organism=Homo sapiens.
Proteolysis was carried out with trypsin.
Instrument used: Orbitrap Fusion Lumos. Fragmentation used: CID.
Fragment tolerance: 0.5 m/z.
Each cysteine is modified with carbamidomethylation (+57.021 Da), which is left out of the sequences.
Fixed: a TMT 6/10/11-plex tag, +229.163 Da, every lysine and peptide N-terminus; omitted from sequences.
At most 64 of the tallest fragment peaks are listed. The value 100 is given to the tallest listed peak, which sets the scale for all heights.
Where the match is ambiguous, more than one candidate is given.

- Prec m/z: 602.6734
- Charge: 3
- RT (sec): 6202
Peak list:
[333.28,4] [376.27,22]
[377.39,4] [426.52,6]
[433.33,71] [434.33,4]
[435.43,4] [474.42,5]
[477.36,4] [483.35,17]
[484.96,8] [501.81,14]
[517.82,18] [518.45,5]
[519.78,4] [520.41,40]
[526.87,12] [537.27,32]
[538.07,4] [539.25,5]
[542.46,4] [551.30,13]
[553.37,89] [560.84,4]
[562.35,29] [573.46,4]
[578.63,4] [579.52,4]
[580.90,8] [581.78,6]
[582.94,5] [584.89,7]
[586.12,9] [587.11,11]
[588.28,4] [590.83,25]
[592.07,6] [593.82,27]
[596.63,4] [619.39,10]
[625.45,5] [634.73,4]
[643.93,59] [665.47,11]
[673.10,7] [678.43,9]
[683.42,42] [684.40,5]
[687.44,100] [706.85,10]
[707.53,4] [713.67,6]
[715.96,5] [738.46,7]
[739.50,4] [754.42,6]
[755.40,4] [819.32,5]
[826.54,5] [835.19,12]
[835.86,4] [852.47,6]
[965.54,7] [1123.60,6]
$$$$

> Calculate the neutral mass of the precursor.
1804.998 Da. Working: subtract the proton mass 1.00728 from the m/z, then multiply by 3.

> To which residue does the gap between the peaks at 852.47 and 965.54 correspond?
The step is 113.07; leucine or isoleucine (L/I) has residue mass 113.08 and matches it.

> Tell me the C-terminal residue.
The residue is lysine (K).

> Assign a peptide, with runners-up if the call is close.
SLTTYGLSAYSGK (confidence 99%)

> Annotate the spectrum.
| m/z | ion |
|---|---|
| 376.27 | y1 |
| 377.39 | y1 iso1 |
| 433.33 | y2 |
| 434.33 | y2 iso1 |
| 483.35 | b7²⁺ |
| 517.82 | b8-H2O²⁺ |
| 520.41 | y3 |
| 526.87 | b8²⁺ |
| 553.37 | b9-H2O²⁺ |
| 562.35 | b9²⁺ |
| 643.93 | b10²⁺ |
| 665.47 | y4-H2O |
| 678.43 | b11-H2O²⁺ |
| 683.42 | y4 |
| 684.40 | y4 iso1 |
| 687.44 | b11²⁺ |
| 706.85 | b12-H2O²⁺ |
| 715.96 | b12²⁺ |
| 754.42 | y5 |
| 852.47 | b6 |
| 965.54 | b7 |
| 1123.60 | b9 |

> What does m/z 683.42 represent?
mz=683.42; ion=y4; description=the last 4 residues (YSGK), charge 1+

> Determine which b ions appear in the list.
b6, b7, b8, b9, b10, b11 and b12.

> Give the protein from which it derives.
Eukaryotic translation initiation factor 2-alpha kinase 3 (EIF2AK3, Q9NZJ5), residues 199 to 211.